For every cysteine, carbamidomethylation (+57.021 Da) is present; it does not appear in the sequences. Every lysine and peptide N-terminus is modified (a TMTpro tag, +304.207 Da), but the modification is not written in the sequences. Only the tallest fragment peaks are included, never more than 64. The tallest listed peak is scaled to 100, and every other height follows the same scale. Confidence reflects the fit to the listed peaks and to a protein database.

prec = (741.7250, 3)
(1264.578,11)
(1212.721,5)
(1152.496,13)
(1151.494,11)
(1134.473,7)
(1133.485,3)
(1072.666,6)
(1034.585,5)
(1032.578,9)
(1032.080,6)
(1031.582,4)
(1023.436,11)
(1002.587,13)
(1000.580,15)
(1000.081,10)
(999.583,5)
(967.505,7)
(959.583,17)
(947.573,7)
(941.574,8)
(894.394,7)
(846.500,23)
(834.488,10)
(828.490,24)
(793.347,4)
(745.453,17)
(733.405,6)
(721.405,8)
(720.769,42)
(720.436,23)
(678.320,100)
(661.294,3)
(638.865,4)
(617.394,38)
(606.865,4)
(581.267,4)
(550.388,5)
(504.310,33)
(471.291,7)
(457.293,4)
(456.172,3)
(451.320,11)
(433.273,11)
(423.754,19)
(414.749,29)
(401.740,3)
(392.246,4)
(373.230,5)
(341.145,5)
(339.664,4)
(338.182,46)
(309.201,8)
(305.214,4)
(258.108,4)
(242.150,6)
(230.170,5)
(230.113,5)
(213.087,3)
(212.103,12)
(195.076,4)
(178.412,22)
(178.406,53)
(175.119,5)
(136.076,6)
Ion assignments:
ion	m/z
y1 +R	175.119
y2 +Y	338.182
y5 +GAD	581.267
y6 +P	678.320
y6 2+	339.664
y7 +D	793.347
y8 +T	894.394
y9 +E	1023.436
y10 +Q	1151.494
y11 +I	1264.578
b1 +Q	433.273
b2 +A	504.310
b3 +L	617.394
b4 +Q	745.453
b5 +T	846.500
b6 +L	959.583
b7 +I	1072.666
y6-NH3	661.294
y10-H2O	1133.485
y10-NH3	1134.473
b5-H2O	828.490
b6-H2O	941.574
internal QT-H2O	212.103
internal DP	213.087
internal QT	230.113
internal LQ	242.150
internal QE	258.108
internal DPGA	341.145
immonium Y	136.076
cleaved tag	305.214
y10 13C	1152.496
Top candidate: QALQTLIQETDPGADYR - confident
PTMs: only the fixed ones
Elemental formula: C90[13C]7H156N24[15N]2O33
Intensity explained: 55%
Backbone bonds with an ion: 14 of 16
Peptide ends: one end was not made by the enzyme

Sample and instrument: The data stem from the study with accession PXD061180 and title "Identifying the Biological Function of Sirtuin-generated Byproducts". The sample is from Homo sapiens. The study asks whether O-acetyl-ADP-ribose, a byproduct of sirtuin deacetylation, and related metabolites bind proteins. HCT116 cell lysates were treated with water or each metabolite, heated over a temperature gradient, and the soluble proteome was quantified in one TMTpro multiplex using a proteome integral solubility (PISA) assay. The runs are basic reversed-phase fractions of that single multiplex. Sample conditions: strain: HCT116; material: cell lysate; extract: soluble fraction after 48-58 °C heat gradient; multiplexed treatments: water control, O-acetyl-ADP-ribose, ADP-ribose, nicotinamide, NAD, AMP (1 mM each). Peptides were generated by digestion with trypsin. Fragmentation: HCD; instrument: Orbitrap Fusion Lumos.